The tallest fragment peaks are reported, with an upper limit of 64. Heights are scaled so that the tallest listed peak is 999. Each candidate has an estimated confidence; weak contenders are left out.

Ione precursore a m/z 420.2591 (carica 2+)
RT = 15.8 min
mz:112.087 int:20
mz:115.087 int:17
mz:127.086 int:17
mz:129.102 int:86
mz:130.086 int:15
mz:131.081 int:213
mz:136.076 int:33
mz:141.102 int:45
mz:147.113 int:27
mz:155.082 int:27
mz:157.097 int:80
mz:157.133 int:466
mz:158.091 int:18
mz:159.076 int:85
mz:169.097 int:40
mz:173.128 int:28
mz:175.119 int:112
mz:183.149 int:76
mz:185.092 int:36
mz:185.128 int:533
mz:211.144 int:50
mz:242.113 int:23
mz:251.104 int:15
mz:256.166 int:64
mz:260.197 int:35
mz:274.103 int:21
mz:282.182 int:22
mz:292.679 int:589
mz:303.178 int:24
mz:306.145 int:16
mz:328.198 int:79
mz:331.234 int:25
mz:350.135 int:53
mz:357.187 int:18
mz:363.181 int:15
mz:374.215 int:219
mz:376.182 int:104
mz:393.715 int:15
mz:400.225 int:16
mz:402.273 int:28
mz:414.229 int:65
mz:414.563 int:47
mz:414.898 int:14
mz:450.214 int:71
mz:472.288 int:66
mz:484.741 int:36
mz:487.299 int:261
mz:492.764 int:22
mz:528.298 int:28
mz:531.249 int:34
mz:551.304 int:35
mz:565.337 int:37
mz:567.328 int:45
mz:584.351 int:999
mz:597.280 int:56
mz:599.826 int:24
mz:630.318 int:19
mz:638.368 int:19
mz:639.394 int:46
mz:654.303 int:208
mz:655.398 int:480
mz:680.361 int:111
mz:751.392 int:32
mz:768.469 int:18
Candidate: ALAPLAQR
Confidence in the match: 99%
Formula: C37H66N12O10
Share of listed intensity explained: 60%
Source protein: Glycosyltransferase RgtA/B/C/D-like domain-containing protein (Amuc_0313, B2UMU9)
Residues: 590-597
Organism: Akkermansia muciniphila
Measured neutral mass: 838.504 Da
Stretches of unproven order: none
Labelled peaks: imm(R-NH3) at 112.087; AP-CO internal at 141.102; a(2) at 157.133; y(1)-NH3 at 158.091; AP internal at 169.097; y(1) at 175.119; PL-CO internal at 183.149; b(2) at 185.128; PL internal at 211.144; b(3) at 256.166; LAP internal at 282.182; y(5) 2+ at 292.679; y(2) at 303.178; y(6) 2+ at 328.198; y(3)-NH3 at 357.187; y(3) at 374.215; y(4) at 487.299; y(5)-NH3 at 567.328; y(5) at 584.351; y(6)-NH3 at 638.368; y(7) at 768.469
Probable co-eluting peptide: SPGFSGMR, 2+, precursor 419.70. Ions: b(2) at 185.092; b(3) at 242.113; y(3) at 363.181; y(4) at 450.214; y(5) at 597.280; y(6) at 654.303

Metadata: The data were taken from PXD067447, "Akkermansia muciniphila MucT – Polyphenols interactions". The sample was taken from Akkermansia muciniphila ATCC BAA-835. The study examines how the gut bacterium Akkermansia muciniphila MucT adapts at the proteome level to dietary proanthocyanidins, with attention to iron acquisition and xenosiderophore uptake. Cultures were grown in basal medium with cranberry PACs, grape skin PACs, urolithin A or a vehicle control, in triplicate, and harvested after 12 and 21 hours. Recorded for this sample: strain: MucT (ATCC BAA-835); material: cells; medium: basal medium; treatment: vehicle control; time: 21 h. Enzyme used for proteolysis: trypsin. Fragmentation by HCD; spectra measured on Orbitrap Exploris 480.